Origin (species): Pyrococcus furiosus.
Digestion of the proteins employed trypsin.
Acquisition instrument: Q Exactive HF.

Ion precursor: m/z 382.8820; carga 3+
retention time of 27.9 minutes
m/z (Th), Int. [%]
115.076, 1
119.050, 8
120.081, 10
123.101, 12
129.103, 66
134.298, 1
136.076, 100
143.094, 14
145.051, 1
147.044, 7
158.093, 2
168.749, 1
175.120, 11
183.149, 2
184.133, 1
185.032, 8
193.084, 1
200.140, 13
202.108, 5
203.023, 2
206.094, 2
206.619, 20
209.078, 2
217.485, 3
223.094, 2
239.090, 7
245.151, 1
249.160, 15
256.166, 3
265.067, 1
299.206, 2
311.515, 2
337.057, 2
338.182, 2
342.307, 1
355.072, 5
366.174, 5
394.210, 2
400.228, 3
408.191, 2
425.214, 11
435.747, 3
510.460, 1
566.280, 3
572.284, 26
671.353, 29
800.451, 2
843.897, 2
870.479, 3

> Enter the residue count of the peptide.
9 residues in total.

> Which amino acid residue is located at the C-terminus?
The residue is arginine (R).

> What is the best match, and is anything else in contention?
YIAKVFSYR
Match confidence: confident, 99%

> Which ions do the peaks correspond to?
y1 = 175.12 | y2 = 338.18 | y3 = 425.21 | y4 = 572.28 | y5 = 671.35 | y6(2+) = 400.23 | y7 = 870.48 | y7(2+) = 435.75 | y1-NH3 = 158.09 | y3-NH3 = 408.19 | a2 = 249.16 | int(AK) = 200.14 | imm(F) = 120.08 | imm(Y) = 136.08

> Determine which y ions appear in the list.
y1, y2, y3, y4, y5, y6 and y7.